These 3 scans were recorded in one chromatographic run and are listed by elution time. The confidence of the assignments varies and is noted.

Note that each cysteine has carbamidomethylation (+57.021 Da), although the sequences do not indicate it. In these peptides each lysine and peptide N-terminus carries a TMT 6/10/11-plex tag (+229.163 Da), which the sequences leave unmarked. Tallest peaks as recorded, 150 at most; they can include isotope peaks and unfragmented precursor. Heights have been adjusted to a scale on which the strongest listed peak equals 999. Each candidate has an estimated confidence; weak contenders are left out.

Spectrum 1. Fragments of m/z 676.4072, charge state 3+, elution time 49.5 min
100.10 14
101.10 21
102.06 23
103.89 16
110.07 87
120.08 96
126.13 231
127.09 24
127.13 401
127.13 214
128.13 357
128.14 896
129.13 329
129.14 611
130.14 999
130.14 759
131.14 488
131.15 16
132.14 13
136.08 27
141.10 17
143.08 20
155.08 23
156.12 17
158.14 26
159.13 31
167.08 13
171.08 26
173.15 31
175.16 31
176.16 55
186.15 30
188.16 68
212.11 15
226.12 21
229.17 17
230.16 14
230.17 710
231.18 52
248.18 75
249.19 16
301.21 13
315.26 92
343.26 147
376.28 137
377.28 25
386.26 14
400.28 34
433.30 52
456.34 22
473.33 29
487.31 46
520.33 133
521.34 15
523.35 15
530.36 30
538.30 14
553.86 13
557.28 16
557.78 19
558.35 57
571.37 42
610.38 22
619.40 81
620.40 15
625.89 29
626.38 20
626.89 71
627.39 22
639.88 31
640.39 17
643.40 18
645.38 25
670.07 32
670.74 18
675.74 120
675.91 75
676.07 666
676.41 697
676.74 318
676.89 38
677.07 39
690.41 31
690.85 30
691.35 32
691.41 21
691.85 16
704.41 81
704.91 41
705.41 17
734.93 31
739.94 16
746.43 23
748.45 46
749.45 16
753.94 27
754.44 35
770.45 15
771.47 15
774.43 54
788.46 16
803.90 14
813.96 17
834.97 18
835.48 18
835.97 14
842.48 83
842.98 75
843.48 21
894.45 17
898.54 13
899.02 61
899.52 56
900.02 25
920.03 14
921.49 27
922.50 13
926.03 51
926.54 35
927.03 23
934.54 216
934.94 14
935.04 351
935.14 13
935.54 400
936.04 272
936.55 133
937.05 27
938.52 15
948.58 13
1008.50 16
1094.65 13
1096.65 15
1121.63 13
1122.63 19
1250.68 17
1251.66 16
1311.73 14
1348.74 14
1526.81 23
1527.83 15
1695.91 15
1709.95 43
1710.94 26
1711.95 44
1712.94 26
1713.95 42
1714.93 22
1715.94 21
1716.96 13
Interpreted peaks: 130.14 = reporter, 128.14 = reporter, 130.14 = reporter, 230.17 = whole tag, 676.41 = precursor^3+i, 676.07 = precursor^3, 129.14 = reporter, 131.14 = reporter, 127.13 = reporter, 128.13 = reporter, 129.13 = reporter, 676.74 = precursor^3+2i, 126.13 = reporter, 127.13 = reporter, 343.26 = b1, 376.28 = y1, 520.33 = y3, 120.08 = imm(F), 315.26 = a1, 842.48 = y12^2, 704.41 = b9^2, 619.40 = y4, 842.98 = y12^2+i, 626.89 = y7^2, 558.35 = b4, 774.43 = b6, 231.18 = whole tag+i, 433.30 = y2, 748.45 = y5, 487.31 = b3, 704.91 = b9^2+i, 677.07 = precursor^3+3i, 754.44 = b10^2+i, 400.28 = b2, 670.07 = precursor-H2O^3, 734.93 = y9^2, 639.88 = b8^2, 530.36 = a4, 921.49 = b7, 753.94 = b10^2, 645.38 = b5, 377.28 = y1+i, 746.43 = a6, 102.06 = imm(E), 627.39 = y7^2+i, 843.48 = y12^2+2i, 705.41 = b9^2+2i, 640.39 = b8^2+i, 813.96 = y11^2, 788.46 = b11-H2O^2, 131.15 = reporter, 749.45 = y5+i, 521.34 = y3+i, 620.40 = y4+i, 770.45 = y10^2, 922.50 = b7+i, 132.14 = reporter+i
Match: LGSASEFKEVSGK via the M+1 peak (confidence 99%)
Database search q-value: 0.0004

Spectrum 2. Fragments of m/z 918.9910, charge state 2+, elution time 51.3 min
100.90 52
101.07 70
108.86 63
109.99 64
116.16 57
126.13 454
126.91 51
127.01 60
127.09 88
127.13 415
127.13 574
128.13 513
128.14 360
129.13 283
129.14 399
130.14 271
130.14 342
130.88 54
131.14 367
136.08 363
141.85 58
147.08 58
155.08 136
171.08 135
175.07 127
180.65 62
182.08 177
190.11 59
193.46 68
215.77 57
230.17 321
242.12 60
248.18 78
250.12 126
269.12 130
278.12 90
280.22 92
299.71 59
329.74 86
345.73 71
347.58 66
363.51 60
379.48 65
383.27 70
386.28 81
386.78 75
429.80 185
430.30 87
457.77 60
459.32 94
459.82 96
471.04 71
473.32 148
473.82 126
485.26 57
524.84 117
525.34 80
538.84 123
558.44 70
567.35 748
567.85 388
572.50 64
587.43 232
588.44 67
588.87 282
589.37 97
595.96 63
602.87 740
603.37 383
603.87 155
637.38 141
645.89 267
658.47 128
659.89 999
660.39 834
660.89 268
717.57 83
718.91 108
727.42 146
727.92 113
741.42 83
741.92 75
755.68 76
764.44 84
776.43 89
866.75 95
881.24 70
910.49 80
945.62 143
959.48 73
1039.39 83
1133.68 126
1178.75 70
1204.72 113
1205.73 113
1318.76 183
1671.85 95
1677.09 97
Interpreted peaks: 659.89 = b9^2, 660.39 = b9^2+i, 567.35 = b7^2, 602.87 = b8^2, 127.13 = reporter, 128.13 = reporter, 126.13 = reporter, 127.13 = reporter, 129.14 = reporter, 567.85 = b7^2+i, 603.37 = b8^2+i, 131.14 = reporter, 136.08 = imm(Y), 128.14 = reporter, 130.14 = reporter, 230.17 = whole tag, 129.13 = reporter, 130.14 = reporter, 660.89 = b9^2+2i, 587.43 = b1, 1318.76 = b9, 182.08 = y1, 603.87 = b8^2+2i, 945.62 = b5, 269.12 = y2, 658.47 = b2, 175.07 = internal-SS, 1133.68 = b7, 250.12 = internal-NY-CO, 538.84 = b6^2, 1204.72 = b8, 1205.73 = b8+i, 278.12 = internal-NY, 776.43 = b11-NH3^2, 741.42 = b10^2, 741.92 = b10^2+i, 588.44 = b1+i, 147.08 = internal-SS-CO
Match: KALSSMGANYSSY (confidence 99%)
Precursor mass error: +9.9 ppm

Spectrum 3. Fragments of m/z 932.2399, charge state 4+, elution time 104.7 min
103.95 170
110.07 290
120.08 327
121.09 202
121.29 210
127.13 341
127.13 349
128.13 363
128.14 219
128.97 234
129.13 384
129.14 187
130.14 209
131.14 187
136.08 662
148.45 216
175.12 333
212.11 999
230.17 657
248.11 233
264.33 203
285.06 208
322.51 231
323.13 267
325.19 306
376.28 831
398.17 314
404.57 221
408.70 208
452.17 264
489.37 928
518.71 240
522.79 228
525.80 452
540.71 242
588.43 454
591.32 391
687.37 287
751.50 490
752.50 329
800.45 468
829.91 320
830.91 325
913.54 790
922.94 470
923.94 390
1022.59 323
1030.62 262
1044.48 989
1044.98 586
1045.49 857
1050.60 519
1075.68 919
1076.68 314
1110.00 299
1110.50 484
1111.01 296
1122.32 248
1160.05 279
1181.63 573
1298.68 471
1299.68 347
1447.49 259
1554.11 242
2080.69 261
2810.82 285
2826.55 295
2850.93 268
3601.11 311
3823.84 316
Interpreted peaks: 212.11 = internal-PN, 1044.48 = b16^2, 489.37 = y2, 1075.68 = y7, 1045.49 = b16^2+2i, 376.28 = y1, 913.54 = b6, 136.08 = imm(Y), 230.17 = whole tag, 1044.98 = b16^2+i, 1181.63 = b8, 1050.60 = b7, 751.50 = y4, 1110.50 = b17^2+i, 922.94 = b14^2, 800.45 = b5, 588.43 = y3, 525.80 = b7^2, 591.32 = b8^2, 129.13 = reporter, 128.13 = reporter, 127.13 = reporter, 127.13 = reporter, 752.50 = y4+i, 120.08 = imm(F), 829.91 = b12^2, 1076.68 = y7+i, 325.19 = internal-PNI, 1110.00 = b17^2, 1111.01 = b17^2+2i, 110.07 = imm(H), 687.37 = b4, 128.14 = reporter, 130.14 = reporter, 129.14 = reporter, 131.14 = reporter
Match: NTQNLLHMPYGCGEQN[Deamidated]MVLFAPNIYVLK via the M+2 peak (confidence 75%); or NTQNLLHMPYGCGEQ[Deamidated]NMVLFAPNIYVLK via the M+2 peak (confidence 15%)

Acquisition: Topical application of a cactus (Notocactus ottonis) cell extract, minoxidil (positive control) or vehicle was tested for hair growth in mice. Back skin was sampled at 1, 2 and 3 weeks for TMT-based proteomics. The sample: organism: Mus musculus; material: skin; treatment: vehicle (propylene glycol, ethanol, water); time: 1 week; fraction: 4. Enzyme: trypsin. Setup: Q Exactive, HCD.